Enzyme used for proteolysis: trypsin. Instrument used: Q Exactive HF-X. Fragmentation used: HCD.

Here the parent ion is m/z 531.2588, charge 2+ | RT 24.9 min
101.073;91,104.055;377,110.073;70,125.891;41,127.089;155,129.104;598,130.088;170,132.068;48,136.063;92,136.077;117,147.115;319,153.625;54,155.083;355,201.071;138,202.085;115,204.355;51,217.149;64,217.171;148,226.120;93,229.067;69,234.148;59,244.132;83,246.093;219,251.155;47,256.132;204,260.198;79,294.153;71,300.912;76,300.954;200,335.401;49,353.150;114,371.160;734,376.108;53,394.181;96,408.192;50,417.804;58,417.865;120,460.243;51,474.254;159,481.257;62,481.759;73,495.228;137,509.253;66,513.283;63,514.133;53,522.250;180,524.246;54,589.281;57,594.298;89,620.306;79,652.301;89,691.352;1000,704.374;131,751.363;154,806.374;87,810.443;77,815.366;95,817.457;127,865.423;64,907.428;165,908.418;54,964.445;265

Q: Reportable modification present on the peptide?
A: Yes, it bears carbamidomethylation on C8.

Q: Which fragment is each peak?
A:
  147.115 y1 +K
  234.148 y2 +S
  394.181 y3 +C[+57.0215]
  495.228 y4 +T
  594.298 y5 +V
  691.352 y6 +P
  806.374 y7 +D
  907.428 y8 +T
  964.445 y9 +G
  155.083 b2 +PG
  256.132 b3 +T
  371.160 b4 +D
  129.104 y1-18
  130.088 y1-17
  353.150 b4-18
  127.089 a2
  522.250 parent-18(2+)

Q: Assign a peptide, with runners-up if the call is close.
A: PGTDPVTC[+57.0215]SK, probability 99%

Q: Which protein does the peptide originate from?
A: Chaperone protein DnaJ (dnaJ, A0AAW9K179, Carnobacterium maltaromaticum), residues 164 to 173.

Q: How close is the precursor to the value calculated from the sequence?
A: m/z calculated: 531.2502. Resulting error: +16.1 ppm.